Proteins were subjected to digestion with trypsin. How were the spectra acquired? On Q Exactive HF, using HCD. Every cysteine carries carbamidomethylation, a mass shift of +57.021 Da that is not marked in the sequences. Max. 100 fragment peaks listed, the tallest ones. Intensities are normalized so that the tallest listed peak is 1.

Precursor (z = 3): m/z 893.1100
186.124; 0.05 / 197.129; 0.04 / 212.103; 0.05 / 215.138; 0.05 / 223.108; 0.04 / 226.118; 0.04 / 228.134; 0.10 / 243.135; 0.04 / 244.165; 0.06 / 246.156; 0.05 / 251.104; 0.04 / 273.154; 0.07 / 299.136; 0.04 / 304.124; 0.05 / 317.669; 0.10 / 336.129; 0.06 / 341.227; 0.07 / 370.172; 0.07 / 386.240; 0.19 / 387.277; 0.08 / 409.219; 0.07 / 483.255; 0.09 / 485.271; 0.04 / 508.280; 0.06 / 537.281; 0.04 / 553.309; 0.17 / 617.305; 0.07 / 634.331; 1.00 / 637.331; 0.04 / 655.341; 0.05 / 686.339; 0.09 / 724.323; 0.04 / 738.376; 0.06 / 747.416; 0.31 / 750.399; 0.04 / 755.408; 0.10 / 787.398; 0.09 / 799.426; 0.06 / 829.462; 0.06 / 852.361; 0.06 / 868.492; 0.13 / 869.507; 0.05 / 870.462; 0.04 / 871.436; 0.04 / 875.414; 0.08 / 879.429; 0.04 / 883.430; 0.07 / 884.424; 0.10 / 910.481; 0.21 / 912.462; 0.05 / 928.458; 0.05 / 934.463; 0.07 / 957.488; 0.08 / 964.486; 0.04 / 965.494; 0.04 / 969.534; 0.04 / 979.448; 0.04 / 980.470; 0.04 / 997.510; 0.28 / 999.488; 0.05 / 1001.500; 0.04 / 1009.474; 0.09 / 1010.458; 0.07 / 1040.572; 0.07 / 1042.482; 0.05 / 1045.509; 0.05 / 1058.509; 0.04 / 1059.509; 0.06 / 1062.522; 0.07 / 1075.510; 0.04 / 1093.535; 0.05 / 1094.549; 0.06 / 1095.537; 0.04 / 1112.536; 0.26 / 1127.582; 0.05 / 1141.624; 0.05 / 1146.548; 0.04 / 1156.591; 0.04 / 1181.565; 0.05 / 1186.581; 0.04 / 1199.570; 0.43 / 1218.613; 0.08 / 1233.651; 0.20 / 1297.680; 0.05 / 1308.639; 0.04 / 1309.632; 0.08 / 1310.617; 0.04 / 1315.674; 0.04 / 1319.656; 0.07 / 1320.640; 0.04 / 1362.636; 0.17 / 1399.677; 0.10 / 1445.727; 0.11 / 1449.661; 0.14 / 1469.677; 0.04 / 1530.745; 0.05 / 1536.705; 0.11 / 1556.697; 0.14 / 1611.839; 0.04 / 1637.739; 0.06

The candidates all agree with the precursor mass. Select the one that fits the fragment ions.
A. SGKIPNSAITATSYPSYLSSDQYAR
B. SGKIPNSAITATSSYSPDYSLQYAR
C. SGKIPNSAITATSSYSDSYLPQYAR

C, SGKIPNSAITATSSYSDSYLPQYAR. Series b and y, matched ions: 16 for A, 19 for B and 25 for C.

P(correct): 0.99
Assigned peaks: 186.12 -> internal GK | 197.13 -> internal IT-H2O | 212.10 -> internal PN | 215.14 -> internal IT | 223.11 -> internal SY-CO | 226.12 -> internal PQ | 246.16 -> y2 | 251.10 -> internal SY | 273.15 -> b3 | 299.14 -> internal PNS | 317.67 -> y5++ | 370.17 -> internal PNSA | 386.24 -> b4 | 409.22 -> y3 | 483.26 -> internal PNSAI | 485.27 -> b10++ | 537.28 -> y4 | 617.31 -> y5-NH3 | 634.33 -> y5 | 738.38 -> b8-NH3 | 747.42 -> y6 | 755.41 -> b8 | 868.49 -> b9 | 875.41 -> b18-H2O++ | 884.42 -> b18++ | 910.48 -> y7 | 969.53 -> b10 | 980.47 -> y8-NH3 | 997.51 -> y8 | 1040.57 -> b11 | 1062.52 -> b21-NH3++ | 1112.54 -> y9 | 1141.62 -> b12 | 1146.55 -> y21++ | 1181.57 -> y10-H2O | 1199.57 -> y10 | 1297.68 -> b14-H2O | 1315.67 -> b14 | 1362.64 -> y11 | 1449.66 -> y12 | 1536.71 -> y13 | 1637.74 -> y14
Probably co-isolated: LARPDYLPTEQDVLR, 2+, precursor 893.48. Ions: 341.23 -> b3 | 553.31 -> b5 | 829.46 -> b7 | 1233.65 -> y10 | 1399.68 -> b12 | 1445.73 -> y12 | 1611.84 -> b14